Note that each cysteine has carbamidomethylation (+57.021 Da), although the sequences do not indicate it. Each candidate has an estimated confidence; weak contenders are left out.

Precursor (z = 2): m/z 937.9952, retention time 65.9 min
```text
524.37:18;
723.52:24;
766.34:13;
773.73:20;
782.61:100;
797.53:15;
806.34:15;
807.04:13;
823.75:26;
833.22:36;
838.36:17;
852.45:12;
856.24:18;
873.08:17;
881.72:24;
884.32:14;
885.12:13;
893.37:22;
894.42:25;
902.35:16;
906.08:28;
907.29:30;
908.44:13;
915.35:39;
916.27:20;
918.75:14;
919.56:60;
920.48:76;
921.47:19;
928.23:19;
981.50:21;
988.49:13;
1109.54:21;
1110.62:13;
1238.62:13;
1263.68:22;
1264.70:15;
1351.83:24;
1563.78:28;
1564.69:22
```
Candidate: LPTPDLEKEEFGTATVK, 0.99
Mods: none
Chemical formula: C84H135N19O29
Calculated mass: 1873.9673 Da
Precursor error: +4.6 ppm
Intensity explained: 41%
Cleavages seen: 9 of 16
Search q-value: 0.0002
Source protein: Iron-sulfur cluster binding protein (MXAN_0286, Q1DFK7)
Order taken from the database: P4-D5, F11-K17
Assignments: y14^2 (782.61), y15^2 (833.22), y14 (1563.78), b8 (894.42), y7 (723.52), y16^2 (881.72), y12 (1351.83), y14 M+1 (1564.69), y9 (981.50), y10 (1109.54), b5 (524.37), b7 (766.34), y11 (1238.62), y10 M+1 (1110.62), y8 (852.45)

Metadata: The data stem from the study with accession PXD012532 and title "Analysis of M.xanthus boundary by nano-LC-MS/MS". organism=Myxococcus xanthus DK 1622. Sample conditions: strain: DK1622; material: colony cells from interaction zone; medium: CTT agar (1.5%); pairing: wild type with wild type (non-boundary); genotype: wild type. The digesting enzyme was trypsin. Fragmentation by CID; spectra measured on LTQ Orbitrap Velos. Low-resolution MS/MS; allow 0.5 m/z on fragment masses.